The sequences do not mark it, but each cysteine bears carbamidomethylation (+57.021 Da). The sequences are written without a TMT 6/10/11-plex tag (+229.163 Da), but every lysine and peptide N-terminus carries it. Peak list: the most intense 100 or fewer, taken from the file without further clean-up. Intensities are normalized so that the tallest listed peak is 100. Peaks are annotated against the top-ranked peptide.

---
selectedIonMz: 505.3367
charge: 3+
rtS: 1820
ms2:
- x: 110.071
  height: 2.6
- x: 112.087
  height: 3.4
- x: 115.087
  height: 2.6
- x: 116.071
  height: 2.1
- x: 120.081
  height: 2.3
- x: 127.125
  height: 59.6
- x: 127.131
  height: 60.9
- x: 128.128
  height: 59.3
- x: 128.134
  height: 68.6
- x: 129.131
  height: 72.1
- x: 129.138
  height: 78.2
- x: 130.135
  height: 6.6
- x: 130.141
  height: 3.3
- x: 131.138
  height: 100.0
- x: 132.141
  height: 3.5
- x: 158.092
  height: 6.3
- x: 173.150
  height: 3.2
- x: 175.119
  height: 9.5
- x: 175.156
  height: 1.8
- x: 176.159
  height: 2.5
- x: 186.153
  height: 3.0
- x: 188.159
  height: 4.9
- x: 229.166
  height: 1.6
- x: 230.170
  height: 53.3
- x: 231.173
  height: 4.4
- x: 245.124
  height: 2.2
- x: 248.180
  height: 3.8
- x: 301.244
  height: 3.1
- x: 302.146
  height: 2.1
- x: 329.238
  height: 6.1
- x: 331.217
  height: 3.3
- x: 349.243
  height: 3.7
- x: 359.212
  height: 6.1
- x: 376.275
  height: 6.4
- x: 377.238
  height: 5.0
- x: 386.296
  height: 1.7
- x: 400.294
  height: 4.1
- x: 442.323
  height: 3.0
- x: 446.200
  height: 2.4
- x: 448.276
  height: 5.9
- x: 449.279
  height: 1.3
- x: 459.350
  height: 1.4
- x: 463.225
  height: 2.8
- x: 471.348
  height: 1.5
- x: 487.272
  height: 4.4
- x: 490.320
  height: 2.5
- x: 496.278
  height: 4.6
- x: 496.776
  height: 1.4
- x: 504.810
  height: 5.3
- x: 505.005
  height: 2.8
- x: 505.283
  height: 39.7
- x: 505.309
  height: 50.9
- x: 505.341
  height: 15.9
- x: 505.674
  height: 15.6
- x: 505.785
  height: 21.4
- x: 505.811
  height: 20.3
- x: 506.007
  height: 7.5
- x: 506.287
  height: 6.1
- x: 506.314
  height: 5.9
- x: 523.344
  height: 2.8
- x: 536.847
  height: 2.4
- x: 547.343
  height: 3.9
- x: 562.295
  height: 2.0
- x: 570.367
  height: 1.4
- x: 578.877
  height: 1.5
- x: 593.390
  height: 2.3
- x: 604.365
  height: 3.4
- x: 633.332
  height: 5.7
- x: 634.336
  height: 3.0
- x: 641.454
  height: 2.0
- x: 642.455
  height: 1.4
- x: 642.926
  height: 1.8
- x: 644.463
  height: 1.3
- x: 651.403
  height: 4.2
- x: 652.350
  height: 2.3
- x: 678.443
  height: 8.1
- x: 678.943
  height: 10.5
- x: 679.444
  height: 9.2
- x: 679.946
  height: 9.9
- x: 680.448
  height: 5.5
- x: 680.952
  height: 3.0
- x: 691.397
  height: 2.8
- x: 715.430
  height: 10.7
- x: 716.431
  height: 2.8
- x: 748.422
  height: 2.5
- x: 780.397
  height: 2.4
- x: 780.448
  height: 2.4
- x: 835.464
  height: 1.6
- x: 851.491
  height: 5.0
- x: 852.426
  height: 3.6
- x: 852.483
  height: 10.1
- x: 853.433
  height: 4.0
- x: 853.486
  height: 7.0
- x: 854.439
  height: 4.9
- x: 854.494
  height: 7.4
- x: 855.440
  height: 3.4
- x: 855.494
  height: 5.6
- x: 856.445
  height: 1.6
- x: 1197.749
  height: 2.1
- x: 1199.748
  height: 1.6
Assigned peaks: 127.13 reporter ion; 127.13 reporter ion; 128.13 reporter ion; 128.13 reporter ion; 129.13 reporter ion; 129.14 reporter ion; 130.14 reporter ion; 130.14 reporter ion; 131.14 reporter ion; 132.14 reporter ion iso1; 230.17 intact tag; 231.17 intact tag iso1; 301.24 a1; 329.24 b1; 376.28 y1; 400.29 b3++; 442.32 b2; 490.32 y2; 505.34 precursor+++; 505.67 precursor+++ iso1; 506.01 precursor+++ iso2; 536.85 y5++; 593.39 y6++; 715.43 y4; 716.43 y4 iso1
Rank 1: VLKPQNK (0.90)
Modified residues: only the fixed ones
Precursor error: -5.1 ppm
Explained intensity: 62%
Cleavages seen: 5 of 6
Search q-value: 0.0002
Observed mass: 1512.988 Da

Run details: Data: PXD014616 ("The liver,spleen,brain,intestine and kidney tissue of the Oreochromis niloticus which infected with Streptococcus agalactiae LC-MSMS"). The sample was prepared from Oreochromis niloticus niloticus. Experimental condition: fraction: 10. The sample was digested using trypsin. These are HCD spectra acquired on Q Exactive.